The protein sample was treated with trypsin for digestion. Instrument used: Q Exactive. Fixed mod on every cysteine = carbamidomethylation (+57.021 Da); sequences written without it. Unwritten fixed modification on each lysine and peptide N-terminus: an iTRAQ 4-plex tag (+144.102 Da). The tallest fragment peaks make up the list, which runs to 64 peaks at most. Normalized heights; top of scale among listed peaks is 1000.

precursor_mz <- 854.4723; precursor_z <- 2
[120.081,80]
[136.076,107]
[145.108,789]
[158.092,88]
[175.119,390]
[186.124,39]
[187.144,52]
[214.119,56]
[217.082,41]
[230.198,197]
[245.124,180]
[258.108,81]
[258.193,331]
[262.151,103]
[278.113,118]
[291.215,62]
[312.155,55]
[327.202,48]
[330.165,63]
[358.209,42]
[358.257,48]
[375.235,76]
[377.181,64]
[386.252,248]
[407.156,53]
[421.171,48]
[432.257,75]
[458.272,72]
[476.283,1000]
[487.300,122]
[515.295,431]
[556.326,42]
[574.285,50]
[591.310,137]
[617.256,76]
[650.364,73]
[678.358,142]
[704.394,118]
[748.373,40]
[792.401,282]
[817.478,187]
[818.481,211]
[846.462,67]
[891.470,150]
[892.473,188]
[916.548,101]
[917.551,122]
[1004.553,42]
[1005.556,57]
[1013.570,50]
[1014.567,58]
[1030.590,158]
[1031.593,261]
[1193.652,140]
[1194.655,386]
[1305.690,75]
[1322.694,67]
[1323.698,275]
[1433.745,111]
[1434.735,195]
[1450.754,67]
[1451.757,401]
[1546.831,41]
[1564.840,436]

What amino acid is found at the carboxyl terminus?
The residue is arginine (R).

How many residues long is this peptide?
13 residues in total.

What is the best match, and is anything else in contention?
IQEYNVLLDTLSR [99%]

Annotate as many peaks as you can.
y4 476.283
whole tag 145.108
b3 515.295
y1 175.119
b1 258.193
b5 792.401
b2 386.252
a1 230.198
y7 817.478
y2-NH3 245.124
y9 1030.590
b6 891.470
b4 678.358
y10 1193.652
y5 591.310
a3 487.300
int YN 278.113
y6 704.394
imm. Y 136.076
y2 262.151
y8 916.548
y1-NH3 158.092
int QE 258.108
y3 375.235
a4 650.364
y4-H2O 458.272
y11 1322.694
y12 1450.754
int YNV 377.181
int LDT 330.165
y9-NH3+i 1014.567
int NV 214.119
int LDT-H2O 312.155
int EYN 407.156
y9-NH3 1013.570
y5-NH3 574.285
a2 358.257
int NVL 327.202
int QEY 421.171
y3-NH3 358.209
b7 1004.553
int DT 217.082
int NV-CO 186.124

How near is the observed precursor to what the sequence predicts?
The calculated m/z comes out at 854.4735, for an error of -1.4 ppm.